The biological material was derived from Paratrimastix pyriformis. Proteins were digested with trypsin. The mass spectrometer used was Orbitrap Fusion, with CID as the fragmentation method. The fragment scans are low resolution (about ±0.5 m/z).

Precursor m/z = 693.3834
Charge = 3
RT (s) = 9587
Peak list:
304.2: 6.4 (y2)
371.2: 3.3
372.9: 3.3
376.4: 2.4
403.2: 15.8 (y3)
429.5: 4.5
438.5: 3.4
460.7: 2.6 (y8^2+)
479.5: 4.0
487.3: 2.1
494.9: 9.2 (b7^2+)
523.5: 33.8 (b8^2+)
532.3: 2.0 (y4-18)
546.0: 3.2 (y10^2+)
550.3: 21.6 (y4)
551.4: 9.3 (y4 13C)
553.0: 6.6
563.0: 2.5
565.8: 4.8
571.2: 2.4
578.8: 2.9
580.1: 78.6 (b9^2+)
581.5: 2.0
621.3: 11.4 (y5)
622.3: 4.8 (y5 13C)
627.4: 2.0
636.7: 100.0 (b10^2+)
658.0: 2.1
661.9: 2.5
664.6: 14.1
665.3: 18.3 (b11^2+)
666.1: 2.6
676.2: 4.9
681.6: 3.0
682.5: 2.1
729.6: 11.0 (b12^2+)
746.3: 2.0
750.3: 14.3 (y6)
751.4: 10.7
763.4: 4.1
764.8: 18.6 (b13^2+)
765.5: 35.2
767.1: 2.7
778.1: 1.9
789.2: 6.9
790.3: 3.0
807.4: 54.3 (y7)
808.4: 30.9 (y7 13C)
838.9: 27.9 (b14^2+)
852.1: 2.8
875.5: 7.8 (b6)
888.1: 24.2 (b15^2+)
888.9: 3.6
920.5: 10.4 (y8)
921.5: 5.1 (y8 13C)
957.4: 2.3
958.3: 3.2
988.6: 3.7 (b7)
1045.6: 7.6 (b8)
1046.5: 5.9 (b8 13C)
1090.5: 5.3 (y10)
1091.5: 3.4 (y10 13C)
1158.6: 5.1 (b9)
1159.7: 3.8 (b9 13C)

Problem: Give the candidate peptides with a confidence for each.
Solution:
1. [TMT6plex]-SEQTSILGIIGEAFVER	secure

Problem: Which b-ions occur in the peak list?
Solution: b6, b7, b8, b9, b10, b11, b12, b13, b14 and b15.